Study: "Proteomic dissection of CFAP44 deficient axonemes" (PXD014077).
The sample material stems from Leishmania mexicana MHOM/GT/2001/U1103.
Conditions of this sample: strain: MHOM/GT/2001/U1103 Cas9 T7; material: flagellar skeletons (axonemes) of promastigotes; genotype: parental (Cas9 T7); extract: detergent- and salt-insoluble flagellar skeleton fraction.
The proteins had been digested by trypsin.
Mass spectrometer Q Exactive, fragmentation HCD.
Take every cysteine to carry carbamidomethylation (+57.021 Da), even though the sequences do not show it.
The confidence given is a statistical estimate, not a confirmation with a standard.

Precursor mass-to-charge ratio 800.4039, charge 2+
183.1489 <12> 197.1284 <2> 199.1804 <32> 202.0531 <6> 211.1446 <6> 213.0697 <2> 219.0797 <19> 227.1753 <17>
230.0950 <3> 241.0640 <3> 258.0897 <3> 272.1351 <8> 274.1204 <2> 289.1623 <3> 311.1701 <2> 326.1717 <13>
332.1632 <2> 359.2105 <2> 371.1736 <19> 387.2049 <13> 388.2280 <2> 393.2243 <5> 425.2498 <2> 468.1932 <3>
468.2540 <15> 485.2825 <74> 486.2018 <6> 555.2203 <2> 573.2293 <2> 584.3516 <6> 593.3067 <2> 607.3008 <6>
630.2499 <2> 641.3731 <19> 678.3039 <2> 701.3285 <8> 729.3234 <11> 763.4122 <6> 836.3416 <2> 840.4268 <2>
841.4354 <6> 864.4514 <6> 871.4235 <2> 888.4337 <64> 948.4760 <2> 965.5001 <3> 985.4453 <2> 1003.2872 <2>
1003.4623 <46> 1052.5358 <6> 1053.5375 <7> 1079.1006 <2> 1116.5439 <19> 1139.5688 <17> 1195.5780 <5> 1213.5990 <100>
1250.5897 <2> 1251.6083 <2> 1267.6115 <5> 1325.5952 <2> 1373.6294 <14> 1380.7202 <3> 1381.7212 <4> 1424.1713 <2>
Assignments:
183.1489,int(PL-CO)
197.1284,int(VP)
199.1804,a2
211.1446,int(PL)
227.1753,b2
230.0950,int(CP-CO)
258.0897,int(CP)
272.1351,y2-NH3
274.1204,int(IC)
289.1623,y2
311.1701,int(PVN)
326.1717,int(PLD)
359.2105,a3
371.1736,int(ICP)
387.2049,b3
388.2280,y3
468.2540,y4-NH3
485.2825,y4
486.2018,int(CPLD)
573.2293,int(PLDSC)
584.3516,y5
607.3008,y11^2
641.3731,y6
888.4337,y8
985.4453,y9-H2O
1003.4623,y9
1116.5439,y10
1195.5780,y11-H2O
1213.5990,y11
1373.6294,y12
Likeliest peptide: LICPLDSCGVPVNR
Reliability: almost certain, 99%
PTMs: only the fixed ones; Chemical formula: C67H114N20O21S2; Theoretical neutral mass: 1598.7909 Da; Intensity explained: 77%; From protein: Paraflagellar rod component (LMXM_36_5870, E9AU22)